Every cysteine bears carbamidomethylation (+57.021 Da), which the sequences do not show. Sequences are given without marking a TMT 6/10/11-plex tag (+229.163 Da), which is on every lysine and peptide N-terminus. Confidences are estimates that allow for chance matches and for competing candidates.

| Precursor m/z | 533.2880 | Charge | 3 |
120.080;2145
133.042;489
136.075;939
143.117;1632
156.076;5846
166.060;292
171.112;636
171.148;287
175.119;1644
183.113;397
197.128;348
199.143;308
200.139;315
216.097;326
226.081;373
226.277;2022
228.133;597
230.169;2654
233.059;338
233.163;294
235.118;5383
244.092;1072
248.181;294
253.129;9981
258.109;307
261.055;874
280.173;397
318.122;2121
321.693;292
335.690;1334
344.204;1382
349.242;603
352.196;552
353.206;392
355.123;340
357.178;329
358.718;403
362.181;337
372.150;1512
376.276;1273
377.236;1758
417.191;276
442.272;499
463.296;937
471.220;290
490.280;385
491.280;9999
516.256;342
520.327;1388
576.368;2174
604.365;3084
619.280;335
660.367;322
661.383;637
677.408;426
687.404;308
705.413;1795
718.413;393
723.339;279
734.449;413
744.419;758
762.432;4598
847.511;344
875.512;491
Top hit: FNLTGLNEQVPH
ID confidence: 0.99
Elemental formula: C69[13C]4H113N18[15N]O21 | Mass error: -2.6 ppm | Share of listed intensity explained: 72% | Cleavages seen: 9 of 11 | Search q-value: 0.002 | Observed mass: 1596.842 Da | Peptide ends: one end was not made by the enzyme | Residues whose order the peaks leave open: N7-Q9
Assignments:
120.080;2145 F immonium
133.042;489 ?
136.075;939 ?
143.117;1632 int GL-CO
156.076;5846 y1
166.060;292 ?
171.112;636 int GL
171.148;287 ?
175.119;1644 ?
183.113;397 ?
197.128;348 int VP
199.143;308 ?
200.139;315 int NL-CO
216.097;326 int NE-CO
226.081;373 int NE-H2O
226.277;2022 ?
228.133;597 int NL
230.169;2654 cleaved tag
233.059;338 ?
233.163;294 ?
235.118;5383 y2-H2O
244.092;1072 int NE
248.181;294 ?
253.129;9981 y2
258.109;307 int EQ
261.055;874 ?
280.173;397 ?
318.122;2121 ?
321.693;292 ?
335.690;1334 ?
344.204;1382 ?
349.242;603 a1
352.196;552 y3
353.206;392 ?
355.123;340 ?
357.178;329 int LNE
358.718;403 ?
362.181;337 ?
372.150;1512 int NEQ
376.276;1273 ?
377.236;1758 b1
417.191;276 ?
442.272;499 ?
463.296;937 ?
471.220;290 int NEQV
490.280;385 ?
491.280;9999 b2
516.256;342 ?
520.327;1388 ?
576.368;2174 a3
604.365;3084 b3
619.280;335 ?
660.367;322 ?
661.383;637 ?
677.408;426 ?
687.404;308 b4-H2O
705.413;1795 b4
718.413;393 ?
723.339;279 y6
734.449;413 ?
744.419;758 b5-H2O
762.432;4598 b5
847.511;344 ?
875.512;491 b6

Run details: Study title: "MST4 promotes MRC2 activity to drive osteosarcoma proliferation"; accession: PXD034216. Sample species: Homo sapiens. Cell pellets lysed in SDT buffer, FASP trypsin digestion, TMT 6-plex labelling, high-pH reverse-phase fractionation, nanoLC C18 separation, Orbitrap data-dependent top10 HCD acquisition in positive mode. Sample details: strain: SaOS-2; material: osteosarcoma cells; tmt mix: MST4 overexpression and empty vector control, three replicates each. Digestion was done with trypsin. Measured on Orbitrap Fusion (HCD).